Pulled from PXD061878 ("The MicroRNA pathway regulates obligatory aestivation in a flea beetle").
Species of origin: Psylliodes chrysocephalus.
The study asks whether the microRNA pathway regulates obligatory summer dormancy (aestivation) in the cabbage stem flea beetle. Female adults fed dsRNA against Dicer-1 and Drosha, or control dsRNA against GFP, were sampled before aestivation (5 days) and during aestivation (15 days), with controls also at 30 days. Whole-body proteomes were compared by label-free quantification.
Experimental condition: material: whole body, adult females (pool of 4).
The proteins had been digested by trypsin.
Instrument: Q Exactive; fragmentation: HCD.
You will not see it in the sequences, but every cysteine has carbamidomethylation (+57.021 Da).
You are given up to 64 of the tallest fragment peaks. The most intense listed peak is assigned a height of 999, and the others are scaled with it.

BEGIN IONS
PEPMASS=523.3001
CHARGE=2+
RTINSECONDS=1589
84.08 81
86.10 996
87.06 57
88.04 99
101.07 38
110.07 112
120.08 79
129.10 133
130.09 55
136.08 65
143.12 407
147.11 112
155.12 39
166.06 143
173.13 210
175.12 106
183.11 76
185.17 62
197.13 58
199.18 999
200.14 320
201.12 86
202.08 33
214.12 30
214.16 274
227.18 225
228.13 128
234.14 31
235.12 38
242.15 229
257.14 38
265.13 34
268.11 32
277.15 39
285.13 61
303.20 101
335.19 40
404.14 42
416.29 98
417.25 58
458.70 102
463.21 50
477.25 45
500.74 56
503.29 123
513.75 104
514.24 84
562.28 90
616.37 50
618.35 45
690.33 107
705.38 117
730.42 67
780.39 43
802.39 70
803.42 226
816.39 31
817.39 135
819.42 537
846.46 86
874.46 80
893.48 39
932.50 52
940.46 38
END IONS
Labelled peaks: y1 +K = 147.11; y3 +GV = 303.20; y4 +I = 416.29; y6 +SD = 618.35; y7 +S = 705.38; y8 +N = 819.42; y9 +I = 932.50; b2 +LI = 227.18; y1-H2O = 129.10; y1-NH3 = 130.09; y8-NH3 = 802.39; a2 = 199.18; internal-IN-CO = 200.14; internal-NS = 202.08; internal-IN = 228.13; internal-NSSD = 404.14; imm K-NH3 = 84.08; imm L/I = 86.10; imm N = 87.06; imm D = 88.04
Possible peptides:
1. LINSSDIGVK (confidence 0.99)
Elemental formula: C45H80N12O16; Theoretical neutral mass: 1044.5815 Da; Mass error: +3.9 ppm; Share of listed intensity explained: 52%; Bond coverage: 7 of 9